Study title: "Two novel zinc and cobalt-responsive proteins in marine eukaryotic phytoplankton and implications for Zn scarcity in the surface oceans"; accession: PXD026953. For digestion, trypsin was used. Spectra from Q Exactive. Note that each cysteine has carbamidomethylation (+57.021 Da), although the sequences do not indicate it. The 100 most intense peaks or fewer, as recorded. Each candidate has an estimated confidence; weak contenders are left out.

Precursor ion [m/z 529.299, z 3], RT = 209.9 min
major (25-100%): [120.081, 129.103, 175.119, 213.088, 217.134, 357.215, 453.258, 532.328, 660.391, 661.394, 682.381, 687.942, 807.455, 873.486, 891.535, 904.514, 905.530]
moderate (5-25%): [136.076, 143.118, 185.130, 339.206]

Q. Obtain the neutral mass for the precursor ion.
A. 1584.875 Da, the result of (m/z minus 1.00728) times 3.

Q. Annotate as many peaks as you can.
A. 120.081 [imm F], 175.119 [y1], 213.088 [int PD], 339.206 [b3-H2O], 357.215 [b3], 532.328 [y4], 660.391 [y5], 661.394 [y5 isotope], 682.381 [b6], 807.455 [y6], 904.514 [y7]

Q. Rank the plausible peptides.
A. EKVPDIPFQMLLR (0.98)

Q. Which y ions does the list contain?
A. y1, y4, y5, y6 and y7.

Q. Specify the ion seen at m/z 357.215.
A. At m/z 357.215: b3, corresponding to the first 3 residues (EKV), charge 1+.